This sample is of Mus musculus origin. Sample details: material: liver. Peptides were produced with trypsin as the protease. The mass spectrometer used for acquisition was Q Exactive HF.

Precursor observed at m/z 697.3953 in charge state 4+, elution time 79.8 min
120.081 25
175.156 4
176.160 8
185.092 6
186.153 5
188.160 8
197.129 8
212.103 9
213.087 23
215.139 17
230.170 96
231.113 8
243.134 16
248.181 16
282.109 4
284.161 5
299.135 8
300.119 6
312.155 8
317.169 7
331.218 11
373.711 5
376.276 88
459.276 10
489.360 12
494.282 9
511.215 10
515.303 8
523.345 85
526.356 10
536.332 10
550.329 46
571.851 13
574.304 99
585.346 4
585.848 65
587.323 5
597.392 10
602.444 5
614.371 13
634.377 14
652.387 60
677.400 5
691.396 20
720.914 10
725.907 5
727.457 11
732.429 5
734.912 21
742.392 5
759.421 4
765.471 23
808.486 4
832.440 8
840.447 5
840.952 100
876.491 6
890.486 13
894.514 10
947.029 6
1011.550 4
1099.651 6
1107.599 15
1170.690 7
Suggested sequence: [TMT6plex]-TQDPAK[TMT6plex]APNSPDVLEIEFK[TMT6plex] 0.99
Modified residues: a TMT 6/10/11-plex tag on the N-terminus, a TMT 6/10/11-plex tag on K6 and a TMT 6/10/11-plex tag on K19
Calculated monoisotopic mass: 2785.5470 Da
Precursor mass error: +1.8 ppm
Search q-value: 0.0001
Protein: Argininosuccinate synthase (Ass1, P16460)
Neutral mass: 2785.552 Da
Peak annotations:
840.952	b(12)^2
574.304	b(3)
230.170	intact tag
376.276	y(1)
523.345	y(2)
585.848	b(7)^2
652.387	y(3)
550.329	b(6)^2
120.081	Imm-F
213.087	internal DP
765.471	y(4)
734.912	b(10)^2
691.396	b(9)^2
215.139	internal LE-28
243.134	internal LE
634.377	b(8)^2
890.486	b(13)^2
331.218	b(1)
597.392	internal PAK[TMT6plex]A
526.356	internal PAK[TMT6plex]
459.276	b(2)
894.514	y(5)
511.215	internal PNSPD
212.103	internal PN
832.440	b(12)-17^2
312.155	internal PDV
299.135	internal PNS
1170.690	b(7)
300.119	internal SPD
947.029	b(14)^2
1099.651	b(6)
185.092	internal SP
742.392	b(5)
725.907	b(10)-18^2
808.486	internal PAK[TMT6plex]APN
282.109	internal SPD-18
1011.550	b(15)^2